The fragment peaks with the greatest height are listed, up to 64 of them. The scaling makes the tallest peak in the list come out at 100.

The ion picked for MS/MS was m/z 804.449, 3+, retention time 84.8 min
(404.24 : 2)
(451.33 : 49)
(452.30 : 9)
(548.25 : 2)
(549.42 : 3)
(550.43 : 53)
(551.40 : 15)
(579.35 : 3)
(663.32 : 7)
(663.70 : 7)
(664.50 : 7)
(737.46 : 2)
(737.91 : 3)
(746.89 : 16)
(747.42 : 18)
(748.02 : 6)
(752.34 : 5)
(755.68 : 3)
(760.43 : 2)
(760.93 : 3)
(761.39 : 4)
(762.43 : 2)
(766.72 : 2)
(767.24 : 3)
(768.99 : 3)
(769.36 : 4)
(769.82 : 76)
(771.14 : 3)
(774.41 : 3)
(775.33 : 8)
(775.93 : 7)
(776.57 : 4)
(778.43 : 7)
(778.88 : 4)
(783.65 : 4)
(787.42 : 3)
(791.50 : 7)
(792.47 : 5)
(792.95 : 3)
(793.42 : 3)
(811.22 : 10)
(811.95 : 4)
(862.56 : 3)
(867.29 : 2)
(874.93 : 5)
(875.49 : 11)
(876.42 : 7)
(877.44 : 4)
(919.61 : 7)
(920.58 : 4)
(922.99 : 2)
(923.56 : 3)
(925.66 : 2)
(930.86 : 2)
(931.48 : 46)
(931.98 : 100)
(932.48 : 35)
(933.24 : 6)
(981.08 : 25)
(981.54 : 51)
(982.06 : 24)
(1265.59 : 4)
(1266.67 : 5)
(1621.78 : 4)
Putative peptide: [TMTpro]-VEVEDPYENLGAQLVK[TMTpro]
P(correct): 99%
Modifications: a TMTpro tag on the N-terminus and a TMTpro tag on K16; Monoisotopic mass: 2410.3241 Da; Share of listed intensity explained: 36%; Bonds covered: 9 of 15; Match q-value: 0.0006; Organism: Streptomyces formicae; Precursor neutral mass: 2410.325 Da; Specificity: one end was not made by the enzyme
Peaks accounted for:
b1	404.24
y1	451.33
y1 13C	452.30
y2	550.43
y2 13C	551.40
b10-H2O²⁺	737.91
b10²⁺	746.89
b4	761.39
b4 13C	762.43
y4	791.50
y4 13C	792.47
b12²⁺	811.22
y5	862.56
b13²⁺	874.93
y6	919.61
y6 13C	920.58
b14²⁺	931.48
b15²⁺	981.08
b8	1265.59

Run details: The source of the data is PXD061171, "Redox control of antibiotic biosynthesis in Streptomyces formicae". Biological source: Streptomyces formicae. Experimental condition: material: whole-cell biomass; medium: SFM agar; time: 5 days growth. Protein cleavage by trypsin. These are CID spectra acquired on Orbitrap Eclipse. Fragments were measured at unit resolution, so match them within 0.5 m/z.